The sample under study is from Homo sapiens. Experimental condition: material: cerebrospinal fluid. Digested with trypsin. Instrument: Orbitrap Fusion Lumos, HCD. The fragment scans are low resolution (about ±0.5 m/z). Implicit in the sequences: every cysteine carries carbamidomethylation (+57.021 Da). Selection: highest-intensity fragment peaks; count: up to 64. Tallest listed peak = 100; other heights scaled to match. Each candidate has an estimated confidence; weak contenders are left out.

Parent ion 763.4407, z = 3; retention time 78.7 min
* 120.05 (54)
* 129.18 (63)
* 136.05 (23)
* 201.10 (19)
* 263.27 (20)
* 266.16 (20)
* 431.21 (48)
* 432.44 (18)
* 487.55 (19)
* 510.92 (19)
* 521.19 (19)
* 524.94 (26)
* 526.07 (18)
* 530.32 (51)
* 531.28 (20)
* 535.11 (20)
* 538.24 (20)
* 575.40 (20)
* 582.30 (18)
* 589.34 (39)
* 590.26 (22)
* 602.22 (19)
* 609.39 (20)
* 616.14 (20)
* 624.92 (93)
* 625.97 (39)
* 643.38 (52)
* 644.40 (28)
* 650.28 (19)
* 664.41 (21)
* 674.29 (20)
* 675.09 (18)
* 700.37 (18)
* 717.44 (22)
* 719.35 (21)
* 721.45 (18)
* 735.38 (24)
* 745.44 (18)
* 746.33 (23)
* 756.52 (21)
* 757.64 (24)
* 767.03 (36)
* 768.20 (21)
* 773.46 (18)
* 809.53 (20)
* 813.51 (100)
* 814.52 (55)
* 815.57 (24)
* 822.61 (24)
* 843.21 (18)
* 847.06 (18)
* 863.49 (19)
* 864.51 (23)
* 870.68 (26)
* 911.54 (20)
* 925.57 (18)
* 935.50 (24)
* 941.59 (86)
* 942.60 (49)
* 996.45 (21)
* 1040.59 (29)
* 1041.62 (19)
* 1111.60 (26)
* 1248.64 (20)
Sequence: LDAHKVLSALQ(deam)AVQGLLVAQGR
Estimated probability: 90%
Mods: deamidation on Q11
Formula: C101H174N30O30
Explained intensity: 51%
Protein match: Angiotensinogen (AGT, P01019)
Protein's organism: Homo sapiens
Measured neutral mass: 2287.300 Da
Order not shown by the fragments: L1-V6, L7-S8, A19-R22
Fragment annotation:
y(4) 431.21
y(5) 530.32
y(6) 643.38
y(7) 756.52
y(8) 813.51
y(9) 941.59
y(10) 1040.59
y(11) 1111.60
b(6) 664.41
b(8) 864.51
b(9) 935.50
b(10)++ 524.94
b(11)++ 589.34
b(12) 1248.64
b(12)++ 624.92
b(13)++ 674.29
b(15)++ 767.03
a(2) 201.10
prec-H2O+++ 757.64
y(5) M+1 531.28
y(6) M+1 644.40
y(8) M+1 814.52
y(9) M+1 942.60
y(10) M+1 1041.62